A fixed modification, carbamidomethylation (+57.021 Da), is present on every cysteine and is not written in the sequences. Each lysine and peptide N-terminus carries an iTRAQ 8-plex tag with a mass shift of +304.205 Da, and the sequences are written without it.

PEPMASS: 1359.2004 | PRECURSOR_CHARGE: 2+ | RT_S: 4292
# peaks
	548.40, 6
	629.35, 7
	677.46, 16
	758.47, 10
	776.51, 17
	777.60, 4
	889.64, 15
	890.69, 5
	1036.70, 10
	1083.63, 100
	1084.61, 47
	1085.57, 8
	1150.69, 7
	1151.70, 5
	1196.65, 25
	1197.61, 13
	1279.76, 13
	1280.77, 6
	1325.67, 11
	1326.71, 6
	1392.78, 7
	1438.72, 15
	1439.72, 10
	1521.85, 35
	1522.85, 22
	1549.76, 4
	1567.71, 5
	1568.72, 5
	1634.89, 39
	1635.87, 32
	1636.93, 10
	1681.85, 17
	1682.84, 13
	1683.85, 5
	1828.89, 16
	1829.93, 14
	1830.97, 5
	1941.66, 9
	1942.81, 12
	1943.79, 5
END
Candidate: SGVEVLFNELEIPVEEYSFGR
Match probability: 0.99
PTMs: only the fixed ones
Elemental formula: C117[13C]7H189N28[15N]O39
Calculated mass: 2716.3903 Da
Matched intensity: 91%
Backbone bonds with an ion: 11 of 20
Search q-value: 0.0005
From protein: Unconventional myosin-Ib (Myo1b, Q05096)
Observed mass: 2716.386 Da
Residues whose order the peaks leave open: S1-V3, P13-E16, Y17-R21
Peak assignments: 548.40 -> b3, 629.35 -> y5, 677.46 -> b4, 758.47 -> b5-H2O or y6, 776.51 -> b5, 777.60 -> b5 iso1, 889.64 -> b6, 890.69 -> b6 iso1, 1036.70 -> b7, 1083.63 -> y9, 1084.61 -> y9 iso1, 1150.69 -> b8, 1151.70 -> b8 iso1, 1196.65 -> y10, 1197.61 -> y10 iso1, 1279.76 -> b9, 1280.77 -> b9 iso1, 1325.67 -> y11, 1326.71 -> y11 iso1, 1392.78 -> b10, 1438.72 -> y12, 1439.72 -> y12 iso1, 1521.85 -> b11, 1522.85 -> b11 iso1, 1549.76 -> y13-H2O, 1567.71 -> y13, 1568.72 -> y13 iso1, 1634.89 -> b12, 1635.87 -> b12 iso1, 1681.85 -> y14, 1682.84 -> y14 iso1, 1828.89 -> y15, 1829.93 -> y15 iso1

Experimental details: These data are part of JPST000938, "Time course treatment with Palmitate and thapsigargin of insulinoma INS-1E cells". Sample source (organism): Rattus rattus. Experimental condition: material: INS-1E insulinoma cells; strain: INS-1E. Proteolytic enzyme: trypsin. MS instrument: LTQ Orbitrap Velos | fragmentation: CID. Fragment masses are of low resolution, good to about 0.5 m/z.